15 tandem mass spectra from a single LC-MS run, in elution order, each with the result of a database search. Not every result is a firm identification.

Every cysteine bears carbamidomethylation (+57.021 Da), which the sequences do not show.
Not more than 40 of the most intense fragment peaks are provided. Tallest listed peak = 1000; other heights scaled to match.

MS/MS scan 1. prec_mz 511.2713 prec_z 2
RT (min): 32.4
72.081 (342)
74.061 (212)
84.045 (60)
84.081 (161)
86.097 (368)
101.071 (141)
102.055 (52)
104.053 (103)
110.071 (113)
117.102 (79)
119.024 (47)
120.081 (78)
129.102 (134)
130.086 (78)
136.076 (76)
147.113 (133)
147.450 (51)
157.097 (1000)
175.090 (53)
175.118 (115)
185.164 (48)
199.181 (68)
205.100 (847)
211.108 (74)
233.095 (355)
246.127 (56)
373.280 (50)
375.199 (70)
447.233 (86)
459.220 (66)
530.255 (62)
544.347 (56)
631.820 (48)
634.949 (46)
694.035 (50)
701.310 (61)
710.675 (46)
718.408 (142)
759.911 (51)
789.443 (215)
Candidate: TMASSGNLIK
Match probability: 99%
Mods: none
Precursor neutral mass: 1020.528 Da
Order taken from the database: T1-M2, G6-N7
Identified fragments:
72.081 (342) [?]
74.061 (212) [a1]
84.045 (60) [?]
84.081 (161) [immonium K-NH3]
86.097 (368) [immonium L/I]
101.071 (141) [?]
102.055 (52) [?]
104.053 (103) [immonium M]
110.071 (113) [?]
117.102 (79) [?]
119.024 (47) [?]
120.081 (78) [?]
129.102 (134) [y1-H2O]
130.086 (78) [y1-NH3]
136.076 (76) [?]
147.113 (133) [y1]
147.450 (51) [?]
157.097 (1000) [?]
175.090 (53) [?]
175.118 (115) [?]
185.164 (48) [?]
199.181 (68) [?]
205.100 (847) [a2]
211.108 (74) [?]
233.095 (355) [b2]
246.127 (56) [?]
373.280 (50) [y3]
375.199 (70) [?]
447.233 (86) [?]
459.220 (66) [?]
530.255 (62) [?]
544.347 (56) [y5]
631.820 (48) [?]
634.949 (46) [?]
694.035 (50) [?]
701.310 (61) [?]
710.675 (46) [?]
718.408 (142) [y7]
759.911 (51) [?]
789.443 (215) [y8]

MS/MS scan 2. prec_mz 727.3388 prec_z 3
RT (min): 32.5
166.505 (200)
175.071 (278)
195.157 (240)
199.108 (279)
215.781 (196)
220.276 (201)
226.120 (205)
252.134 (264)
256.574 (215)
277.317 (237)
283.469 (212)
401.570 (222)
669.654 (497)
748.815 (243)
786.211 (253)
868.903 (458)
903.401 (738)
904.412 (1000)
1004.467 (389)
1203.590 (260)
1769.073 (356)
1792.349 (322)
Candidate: SSPTASMSVEATKPEESAQDK
Match probability: 90%
Mods: none
Precursor neutral mass: 2178.995 Da
Order taken from the database: P3-T4, S6-E10, A11-K13, P14-K21
Identified fragments:
166.505 (200) [?]
175.071 (278) [b2]
195.157 (240) [?]
199.108 (279) [?]
215.781 (196) [?]
220.276 (201) [?]
226.120 (205) [?]
252.134 (264) [?]
256.574 (215) [?]
277.317 (237) [?]
283.469 (212) [?]
401.570 (222) [?]
669.654 (497) [?]
748.815 (243) [?]
786.211 (253) [?]
868.903 (458) [y16^2]
903.401 (738) [y8]
904.412 (1000) [y17^2]
1004.467 (389) [?]
1203.590 (260) [y11]
1769.073 (356) [?]
1792.349 (322) [?]

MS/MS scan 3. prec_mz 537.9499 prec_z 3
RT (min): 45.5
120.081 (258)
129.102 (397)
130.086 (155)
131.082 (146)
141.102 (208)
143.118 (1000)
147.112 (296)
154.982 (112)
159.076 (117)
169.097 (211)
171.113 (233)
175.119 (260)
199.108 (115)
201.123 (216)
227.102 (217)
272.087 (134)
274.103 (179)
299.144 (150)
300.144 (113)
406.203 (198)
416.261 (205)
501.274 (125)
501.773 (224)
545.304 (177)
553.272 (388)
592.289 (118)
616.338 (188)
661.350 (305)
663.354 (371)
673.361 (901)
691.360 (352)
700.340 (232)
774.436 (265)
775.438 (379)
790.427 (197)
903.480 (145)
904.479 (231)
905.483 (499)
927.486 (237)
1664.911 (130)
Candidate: AVEGSLQHVVNETTK
Match probability: 90%
Mods: none
Precursor neutral mass: 1610.828 Da
Order taken from the database: A1-V2, E3-Q7, N11-T14
Identified fragments:
120.081 (258) [?]
129.102 (397) [y1-H2O]
130.086 (155) [y1-NH3]
131.082 (146) [?]
141.102 (208) [?]
143.118 (1000) [a2]
147.112 (296) [y1]
154.982 (112) [?]
159.076 (117) [?]
169.097 (211) [?]
171.113 (233) [b2]
175.119 (260) [?]
199.108 (115) [?]
201.123 (216) [?]
227.102 (217) [?]
272.087 (134) [?]
274.103 (179) [int. EGS]
299.144 (150) [?]
300.144 (113) [?]
406.203 (198) [?]
416.261 (205) [?]
501.274 (125) [?]
501.773 (224) [b10-H2O^2]
545.304 (177) [?]
553.272 (388) [?]
592.289 (118) [y5]
616.338 (188) [?]
661.350 (305) [?]
663.354 (371) [?]
673.361 (901) [?]
691.360 (352) [y6]
700.340 (232) [?]
774.436 (265) [?]
775.438 (379) [?]
790.427 (197) [y7]
903.480 (145) [?]
904.479 (231) [?]
905.483 (499) [?]
927.486 (237) [y8]
1664.911 (130) [?]

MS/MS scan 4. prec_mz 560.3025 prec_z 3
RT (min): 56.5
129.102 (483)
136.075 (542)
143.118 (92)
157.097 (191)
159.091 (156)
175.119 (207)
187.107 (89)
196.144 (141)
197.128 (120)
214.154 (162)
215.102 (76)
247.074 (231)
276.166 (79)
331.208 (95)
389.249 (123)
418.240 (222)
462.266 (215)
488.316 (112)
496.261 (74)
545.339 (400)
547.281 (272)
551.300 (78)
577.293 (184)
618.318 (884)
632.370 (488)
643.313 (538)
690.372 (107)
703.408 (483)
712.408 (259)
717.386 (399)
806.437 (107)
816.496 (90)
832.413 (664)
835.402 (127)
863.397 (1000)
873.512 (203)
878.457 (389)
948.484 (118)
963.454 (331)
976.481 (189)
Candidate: RANATEYGLASGVITR
Match probability: 99%
Mods: none
Precursor neutral mass: 1677.886 Da
Order taken from the database: R1-E6
Identified fragments:
129.102 (483) [int. GV-CO]
136.075 (542) [immonium Y]
143.118 (92) [?]
157.097 (191) [int. GV]
159.091 (156) [?]
175.119 (207) [y1]
187.107 (89) [?]
196.144 (141) [?]
197.128 (120) [?]
214.154 (162) [?]
215.102 (76) [?]
247.074 (231) [?]
276.166 (79) [y2]
331.208 (95) [?]
389.249 (123) [y3]
418.240 (222) [?]
462.266 (215) [?]
488.316 (112) [y4]
496.261 (74) [b5-H2O]
545.339 (400) [y5]
547.281 (272) [?]
551.300 (78) [?]
577.293 (184) [?]
618.318 (884) [?]
632.370 (488) [y6]
643.313 (538) [b6]
690.372 (107) [?]
703.408 (483) [y7]
712.408 (259) [?]
717.386 (399) [?]
806.437 (107) [?]
816.496 (90) [y8]
832.413 (664) [?]
835.402 (127) [a8]
863.397 (1000) [b8]
873.512 (203) [y9]
878.457 (389) [?]
948.484 (118) [a9]
963.454 (331) [?]
976.481 (189) [b9]

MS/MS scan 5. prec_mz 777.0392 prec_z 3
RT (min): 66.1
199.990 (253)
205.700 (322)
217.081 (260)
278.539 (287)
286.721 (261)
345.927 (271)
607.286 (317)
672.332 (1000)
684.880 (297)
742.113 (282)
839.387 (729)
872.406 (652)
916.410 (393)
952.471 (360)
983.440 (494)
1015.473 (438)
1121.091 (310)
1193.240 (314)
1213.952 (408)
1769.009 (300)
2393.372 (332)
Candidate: TDAQYSHLVQSVQAEGPEGGQK
Match probability: 60%
Competing matches: another sequence or form (40%)
Precursor neutral mass: 2328.096 Da
Identified fragments:
199.990 (253) [?]
205.700 (322) [?]
217.081 (260) [b2]
278.539 (287) [?]
286.721 (261) [?]
345.927 (271) [?]
607.286 (317) [?]
672.332 (1000) [y7]
684.880 (297) [?]
742.113 (282) [?]
839.387 (729) [?]
872.406 (652) [y9]
916.410 (393) [b8]
952.471 (360) [?]
983.440 (494) [y10-NH3]
1015.473 (438) [b9]
1121.091 (310) [?]
1193.240 (314) [?]
1213.952 (408) [?]
1769.009 (300) [?]
2393.372 (332) [?]

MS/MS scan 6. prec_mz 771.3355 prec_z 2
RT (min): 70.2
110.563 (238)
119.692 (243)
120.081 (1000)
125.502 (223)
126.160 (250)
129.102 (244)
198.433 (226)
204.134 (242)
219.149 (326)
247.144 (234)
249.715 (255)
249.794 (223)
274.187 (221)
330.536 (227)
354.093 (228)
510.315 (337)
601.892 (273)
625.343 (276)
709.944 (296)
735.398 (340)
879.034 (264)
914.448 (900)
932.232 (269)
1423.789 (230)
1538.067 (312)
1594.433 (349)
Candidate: DSFDYGTMDHVVR
Match probability: 90%
Mods: none
Precursor neutral mass: 1540.656 Da
Order taken from the database: D1-Y5, G6-M8, H10-V11, V12-R13
Identified fragments:
110.563 (238) [?]
119.692 (243) [?]
120.081 (1000) [immonium F]
125.502 (223) [?]
126.160 (250) [?]
129.102 (244) [?]
198.433 (226) [?]
204.134 (242) [?]
219.149 (326) [?]
247.144 (234) [?]
249.715 (255) [?]
249.794 (223) [?]
274.187 (221) [y2]
330.536 (227) [?]
354.093 (228) [?]
510.315 (337) [y4]
601.892 (273) [?]
625.343 (276) [y5]
709.944 (296) [?]
735.398 (340) [?]
879.034 (264) [?]
914.448 (900) [y8]
932.232 (269) [?]
1423.789 (230) [?]
1538.067 (312) [?]
1594.433 (349) [?]

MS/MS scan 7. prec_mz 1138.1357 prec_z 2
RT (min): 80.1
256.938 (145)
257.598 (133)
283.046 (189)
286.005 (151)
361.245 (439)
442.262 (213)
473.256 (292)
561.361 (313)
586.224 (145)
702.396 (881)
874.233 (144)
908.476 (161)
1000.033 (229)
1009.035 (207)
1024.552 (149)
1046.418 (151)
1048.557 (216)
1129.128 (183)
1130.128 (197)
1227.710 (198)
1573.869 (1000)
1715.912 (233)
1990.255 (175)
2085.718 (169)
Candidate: KVGGMTKPTTLISVEGDTVTLK
Match probability: 90%
Mods: none
Precursor neutral mass: 2274.257 Da
Order taken from the database: K1-V2, G3-M5, T6-K7, P8-I12, S13-D17, T20-K22
Identified fragments:
256.938 (145) [?]
257.598 (133) [?]
283.046 (189) [?]
286.005 (151) [?]
361.245 (439) [y3]
442.262 (213) [?]
473.256 (292) [b5]
561.361 (313) [y5]
586.224 (145) [?]
702.396 (881) [b7]
874.233 (144) [?]
908.476 (161) [b18^2]
1000.033 (229) [b20-NH3^2]
1009.035 (207) [?]
1024.552 (149) [y20^2]
1046.418 (151) [?]
1048.557 (216) [y10]
1129.128 (183) [prec-H2O^2]
1130.128 (197) [?]
1227.710 (198) [b12]
1573.869 (1000) [y15]
1715.912 (233) [?]
1990.255 (175) [?]
2085.718 (169) [?]

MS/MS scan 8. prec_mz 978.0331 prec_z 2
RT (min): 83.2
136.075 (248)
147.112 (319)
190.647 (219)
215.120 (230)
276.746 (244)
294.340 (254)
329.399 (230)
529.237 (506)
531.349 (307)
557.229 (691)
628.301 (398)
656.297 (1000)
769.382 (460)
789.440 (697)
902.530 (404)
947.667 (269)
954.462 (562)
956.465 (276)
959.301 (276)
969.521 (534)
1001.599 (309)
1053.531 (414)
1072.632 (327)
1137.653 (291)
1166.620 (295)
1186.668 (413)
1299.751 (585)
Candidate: SSTSGHVLNAVIGSNSLALK
Match probability: 90%
Mods: none
Precursor neutral mass: 1954.052 Da
Order taken from the database: S1-H6, G13-N15, S16-L19
Identified fragments:
136.075 (248) [?]
147.112 (319) [y1]
190.647 (219) [?]
215.120 (230) [?]
276.746 (244) [?]
294.340 (254) [?]
329.399 (230) [?]
529.237 (506) [a6]
531.349 (307) [y5]
557.229 (691) [b6]
628.301 (398) [a7]
656.297 (1000) [b7]
769.382 (460) [b8]
789.440 (697) [y8]
902.530 (404) [y9]
947.667 (269) [?]
954.462 (562) [b10]
956.465 (276) [?]
959.301 (276) [?]
969.521 (534) [prec-NH3^2]
1001.599 (309) [y10]
1053.531 (414) [b11]
1072.632 (327) [y11]
1137.653 (291) [?]
1166.620 (295) [b12]
1186.668 (413) [y12]
1299.751 (585) [y13]

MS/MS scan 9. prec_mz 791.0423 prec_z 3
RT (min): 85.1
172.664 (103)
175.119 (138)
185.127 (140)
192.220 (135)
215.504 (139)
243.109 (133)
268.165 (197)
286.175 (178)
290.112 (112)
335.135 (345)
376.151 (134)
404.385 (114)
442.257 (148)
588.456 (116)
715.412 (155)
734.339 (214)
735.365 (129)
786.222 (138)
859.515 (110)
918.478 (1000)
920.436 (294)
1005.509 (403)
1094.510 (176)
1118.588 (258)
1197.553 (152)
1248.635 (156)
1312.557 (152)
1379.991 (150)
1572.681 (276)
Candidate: IATLNQGTPYDYNSVMQYHR
Match probability: 90%
Mods: none
Precursor neutral mass: 2370.105 Da
Order taken from the database: I1-A2, L4-T8, P9-Y10, Y12-N13, S14-V15, M16-H19
Identified fragments:
172.664 (103) [?]
175.119 (138) [y1]
185.127 (140) [b2]
192.220 (135) [?]
215.504 (139) [?]
243.109 (133) [?]
268.165 (197) [b3-H2O]
286.175 (178) [b3]
290.112 (112) [?]
335.135 (345) [?]
376.151 (134) [int. PYD]
404.385 (114) [?]
442.257 (148) [?]
588.456 (116) [?]
715.412 (155) [?]
734.339 (214) [y5]
735.365 (129) [?]
786.222 (138) [?]
859.515 (110) [?]
918.478 (1000) [?]
920.436 (294) [y7]
1005.509 (403) [?]
1094.510 (176) [?]
1118.588 (258) [?]
1197.553 (152) [y9]
1248.635 (156) [?]
1312.557 (152) [y10]
1379.991 (150) [?]
1572.681 (276) [y12]

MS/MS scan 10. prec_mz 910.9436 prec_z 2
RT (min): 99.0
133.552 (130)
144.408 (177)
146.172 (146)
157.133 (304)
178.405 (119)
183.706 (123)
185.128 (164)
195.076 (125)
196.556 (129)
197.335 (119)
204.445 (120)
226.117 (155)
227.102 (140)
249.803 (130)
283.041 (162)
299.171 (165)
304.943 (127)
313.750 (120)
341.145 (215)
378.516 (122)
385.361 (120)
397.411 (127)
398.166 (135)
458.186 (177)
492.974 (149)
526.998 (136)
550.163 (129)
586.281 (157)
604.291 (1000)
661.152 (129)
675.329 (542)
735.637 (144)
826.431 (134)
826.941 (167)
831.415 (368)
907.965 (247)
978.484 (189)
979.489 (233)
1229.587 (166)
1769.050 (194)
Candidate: AINPENGFFGVAPGTSDK
Match probability: 90%
Mods: none
Precursor neutral mass: 1819.873 Da
Order taken from the database: A1-I2, P4-F8, G10-V11, P13-K18
Identified fragments:
133.552 (130) [?]
144.408 (177) [?]
146.172 (146) [?]
157.133 (304) [a2]
178.405 (119) [?]
183.706 (123) [?]
185.128 (164) [b2]
195.076 (125) [?]
196.556 (129) [?]
197.335 (119) [?]
204.445 (120) [?]
226.117 (155) [int. APG]
227.102 (140) [?]
249.803 (130) [?]
283.041 (162) [?]
299.171 (165) [b3]
304.943 (127) [?]
313.750 (120) [?]
341.145 (215) [int. NPE]
378.516 (122) [?]
385.361 (120) [?]
397.411 (127) [?]
398.166 (135) [int. PENG]
458.186 (177) [int. PGTSD]
492.974 (149) [?]
526.998 (136) [?]
550.163 (129) [?]
586.281 (157) [y6-H2O]
604.291 (1000) [y6]
661.152 (129) [?]
675.329 (542) [y7]
735.637 (144) [?]
826.431 (134) [?]
826.941 (167) [?]
831.415 (368) [y9]
907.965 (247) [?]
978.484 (189) [y10]
979.489 (233) [y10 13C]
1229.587 (166) [?]
1769.050 (194) [?]

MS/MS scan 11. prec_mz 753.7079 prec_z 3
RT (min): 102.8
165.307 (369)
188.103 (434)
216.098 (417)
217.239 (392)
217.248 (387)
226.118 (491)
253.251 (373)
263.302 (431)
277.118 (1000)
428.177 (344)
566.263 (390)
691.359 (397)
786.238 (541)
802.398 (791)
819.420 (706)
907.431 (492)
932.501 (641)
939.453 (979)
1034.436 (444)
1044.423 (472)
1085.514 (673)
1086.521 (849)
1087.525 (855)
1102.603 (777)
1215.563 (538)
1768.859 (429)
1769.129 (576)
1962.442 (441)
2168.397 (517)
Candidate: NTPQSDNSAELGLLQNSLTEK
Match probability: 90%
Mods: none
Precursor neutral mass: 2258.102 Da
Order taken from the database: N1-T2, P3-E10, G12-L13, N16-K21
Identified fragments:
165.307 (369) [?]
188.103 (434) [a2]
216.098 (417) [b2]
217.239 (392) [?]
217.248 (387) [?]
226.118 (491) [?]
253.251 (373) [?]
263.302 (431) [?]
277.118 (1000) [?]
428.177 (344) [int. PQSD]
566.263 (390) [?]
691.359 (397) [y6]
786.238 (541) [?]
802.398 (791) [y7-NH3]
819.420 (706) [y7]
907.431 (492) [?]
932.501 (641) [y8]
939.453 (979) [?]
1034.436 (444) [?]
1044.423 (472) [b10]
1085.514 (673) [?]
1086.521 (849) [?]
1087.525 (855) [?]
1102.603 (777) [y10]
1215.563 (538) [?]
1768.859 (429) [?]
1769.129 (576) [?]
1962.442 (441) [?]
2168.397 (517) [?]

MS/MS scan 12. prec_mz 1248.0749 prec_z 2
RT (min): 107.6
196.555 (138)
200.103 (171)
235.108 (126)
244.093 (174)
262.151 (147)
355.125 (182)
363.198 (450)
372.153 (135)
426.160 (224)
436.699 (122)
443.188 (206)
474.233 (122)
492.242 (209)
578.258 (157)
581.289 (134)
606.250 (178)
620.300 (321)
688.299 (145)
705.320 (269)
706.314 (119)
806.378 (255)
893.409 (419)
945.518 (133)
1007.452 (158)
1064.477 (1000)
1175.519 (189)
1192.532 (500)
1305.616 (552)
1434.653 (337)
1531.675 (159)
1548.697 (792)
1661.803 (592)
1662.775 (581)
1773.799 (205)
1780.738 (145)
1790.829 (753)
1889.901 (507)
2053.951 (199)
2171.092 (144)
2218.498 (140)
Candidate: GDAQAYVELNELQGNSWQETSR
Match probability: 99%
Mods: none
Precursor neutral mass: 2494.135 Da
Order taken from the database: G1-A3, E8-L9, S21-R22
Identified fragments:
196.555 (138) [?]
200.103 (171) [int. AQ]
235.108 (126) [int. AY]
244.093 (174) [b3]
262.151 (147) [y2]
355.125 (182) [b4-NH3]
363.198 (450) [y3]
372.153 (135) [b4]
426.160 (224) [b5-NH3]
436.699 (122) [?]
443.188 (206) [b5]
474.233 (122) [y4-H2O]
492.242 (209) [y4]
578.258 (157) [a6]
581.289 (134) [?]
606.250 (178) [b6]
620.300 (321) [y5]
688.299 (145) [b7-NH3]
705.320 (269) [b7]
706.314 (119) [?]
806.378 (255) [y6]
893.409 (419) [y7]
945.518 (133) [?]
1007.452 (158) [y8]
1064.477 (1000) [y9]
1175.519 (189) [?]
1192.532 (500) [y10]
1305.616 (552) [y11]
1434.653 (337) [y12]
1531.675 (159) [y13-NH3]
1548.697 (792) [y13]
1661.803 (592) [?]
1662.775 (581) [?]
1773.799 (205) [y15-NH3]
1780.738 (145) [?]
1790.829 (753) [y15]
1889.901 (507) [y16]
2053.951 (199) [?]
2171.092 (144) [?]
2218.498 (140) [?]

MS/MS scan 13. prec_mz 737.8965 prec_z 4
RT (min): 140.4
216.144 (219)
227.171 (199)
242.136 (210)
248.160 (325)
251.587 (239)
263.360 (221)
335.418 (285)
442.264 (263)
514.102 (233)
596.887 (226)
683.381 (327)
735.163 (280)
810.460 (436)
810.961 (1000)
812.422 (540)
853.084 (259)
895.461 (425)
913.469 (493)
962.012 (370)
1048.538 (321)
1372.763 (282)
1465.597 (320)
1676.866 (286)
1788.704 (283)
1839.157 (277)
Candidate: NIREAVETITSDPLYYRPVAIALDTK
Match probability: 60%
Competing matches: another sequence or form (40%)
Precursor neutral mass: 2947.557 Da
Identified fragments:
216.144 (219) [?]
227.171 (199) [?]
242.136 (210) [?]
248.160 (325) [y2]
251.587 (239) [?]
263.360 (221) [?]
335.418 (285) [?]
442.264 (263) [?]
514.102 (233) [?]
596.887 (226) [?]
683.381 (327) [b6]
735.163 (280) [?]
810.460 (436) [y14^2]
810.961 (1000) [?]
812.422 (540) [b7]
853.084 (259) [?]
895.461 (425) [b8-H2O]
913.469 (493) [b8]
962.012 (370) [y17^2]
1048.538 (321) [?]
1372.763 (282) [?]
1465.597 (320) [?]
1676.866 (286) [?]
1788.704 (283) [?]
1839.157 (277) [?]

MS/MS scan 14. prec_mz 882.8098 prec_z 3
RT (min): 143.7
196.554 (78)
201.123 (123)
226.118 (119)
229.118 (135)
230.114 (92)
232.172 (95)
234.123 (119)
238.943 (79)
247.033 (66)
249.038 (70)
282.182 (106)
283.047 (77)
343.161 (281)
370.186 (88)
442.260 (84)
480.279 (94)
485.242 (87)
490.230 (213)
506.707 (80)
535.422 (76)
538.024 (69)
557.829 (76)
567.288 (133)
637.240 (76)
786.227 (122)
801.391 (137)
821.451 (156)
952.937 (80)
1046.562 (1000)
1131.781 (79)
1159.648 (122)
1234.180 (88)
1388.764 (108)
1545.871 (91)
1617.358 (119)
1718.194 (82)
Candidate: DLNFVTISSPLATQIPQAAGAAYAVK
Match probability: 90%
Mods: none
Precursor neutral mass: 2645.408 Da
Order taken from the database: D1-L2, V5-A12, T13-Q14, P16-Q17, A18-A22, Y23-K26
Identified fragments:
196.554 (78) [?]
201.123 (123) [a2]
226.118 (119) [int. PQ]
229.118 (135) [b2]
230.114 (92) [int. TQ]
232.172 (95) [?]
234.123 (119) [?]
238.943 (79) [?]
247.033 (66) [?]
249.038 (70) [?]
282.182 (106) [int. PLA]
283.047 (77) [?]
343.161 (281) [b3]
370.186 (88) [?]
442.260 (84) [?]
480.279 (94) [y4]
485.242 (87) [?]
490.230 (213) [b4]
506.707 (80) [?]
535.422 (76) [?]
538.024 (69) [?]
557.829 (76) [?]
567.288 (133) [?]
637.240 (76) [?]
786.227 (122) [?]
801.391 (137) [?]
821.451 (156) [y9]
952.937 (80) [?]
1046.562 (1000) [y11]
1131.781 (79) [?]
1159.648 (122) [y12]
1234.180 (88) [?]
1388.764 (108) [y14]
1545.871 (91) [?]
1617.358 (119) [?]
1718.194 (82) [?]

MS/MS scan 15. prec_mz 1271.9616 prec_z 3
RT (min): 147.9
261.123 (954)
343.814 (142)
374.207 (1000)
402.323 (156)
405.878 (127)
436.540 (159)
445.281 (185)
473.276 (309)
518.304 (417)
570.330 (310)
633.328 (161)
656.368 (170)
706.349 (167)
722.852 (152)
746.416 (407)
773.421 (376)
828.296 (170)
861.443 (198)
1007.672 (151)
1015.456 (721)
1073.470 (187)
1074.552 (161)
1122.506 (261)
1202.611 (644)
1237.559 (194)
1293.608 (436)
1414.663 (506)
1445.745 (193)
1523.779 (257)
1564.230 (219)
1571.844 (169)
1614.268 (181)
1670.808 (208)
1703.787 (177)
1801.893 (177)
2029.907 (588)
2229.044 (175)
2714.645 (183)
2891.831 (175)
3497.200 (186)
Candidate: TLPYLVSNVIELLDVDPNDQEEDGANVDLDSQRK
Match probability: 90%
Mods: none
Precursor neutral mass: 3812.863 Da
Order taken from the database: T1-V6, S7-D14, V15-D16, P17-D19, Q20-D23, G24-A25, N26-V27, S31-K34
Identified fragments:
261.123 (954) [?]
343.814 (142) [?]
374.207 (1000) [int. LPY]
402.323 (156) [?]
405.878 (127) [?]
436.540 (159) [?]
445.281 (185) [?]
473.276 (309) [int. PYLV]
518.304 (417) [y4]
570.330 (310) [b5-H2O]
633.328 (161) [y5]
656.368 (170) [?]
706.349 (167) [?]
722.852 (152) [?]
746.416 (407) [y6]
773.421 (376) [?]
828.296 (170) [?]
861.443 (198) [y7]
1007.672 (151) [?]
1015.456 (721) [y18^2]
1073.470 (187) [?]
1074.552 (161) [y9]
1122.506 (261) [y20^2]
1202.611 (644) [y11]
1237.559 (194) [?]
1293.608 (436) [?]
1414.663 (506) [?]
1445.745 (193) [?]
1523.779 (257) [?]
1564.230 (219) [y28^2]
1571.844 (169) [?]
1614.268 (181) [?]
1670.808 (208) [?]
1703.787 (177) [y15]
1801.893 (177) [?]
2029.907 (588) [y18]
2229.044 (175) [?]
2714.645 (183) [?]
2891.831 (175) [?]
3497.200 (186) [?]

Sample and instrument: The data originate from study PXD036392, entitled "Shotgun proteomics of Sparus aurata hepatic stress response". The material is from Sparus aurata. Recorded for this sample: material: liver; trial: overcrowding; time: 54 days. Proteins were proteolysed with trypsin. Mass spectrometer: Q Exactive.